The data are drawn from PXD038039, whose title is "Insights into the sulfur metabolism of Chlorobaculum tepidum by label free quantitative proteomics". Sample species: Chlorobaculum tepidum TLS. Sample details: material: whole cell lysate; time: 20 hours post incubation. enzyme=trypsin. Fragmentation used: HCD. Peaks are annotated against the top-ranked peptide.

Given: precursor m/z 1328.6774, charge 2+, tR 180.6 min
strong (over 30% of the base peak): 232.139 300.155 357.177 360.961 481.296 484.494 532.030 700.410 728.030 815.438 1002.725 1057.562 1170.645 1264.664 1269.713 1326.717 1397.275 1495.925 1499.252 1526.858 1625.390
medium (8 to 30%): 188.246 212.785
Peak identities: y2 +GR = 232.139; y6 = 700.410; y7 +D = 815.438; y9 +EI = 1057.562; y10 +I = 1170.645; y11 +V = 1269.713; y14 +GSL = 1526.858; b3 +GEI = 300.155
Best hit: GEILGLSEESDGSLVIEIDNQLLGR
Confidence: 90%
Formula: C113H190N30O43 | Precursor mass error: -7.5 ppm | Explained intensity: 47% | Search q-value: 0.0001 | Organism: Chlorobaculum tepidum | Precursor neutral mass: 2655.340 Da | Stretches of unproven order: G1-I3, L4-D11, G12-L14, E17-I18, N20-L23, G24-R25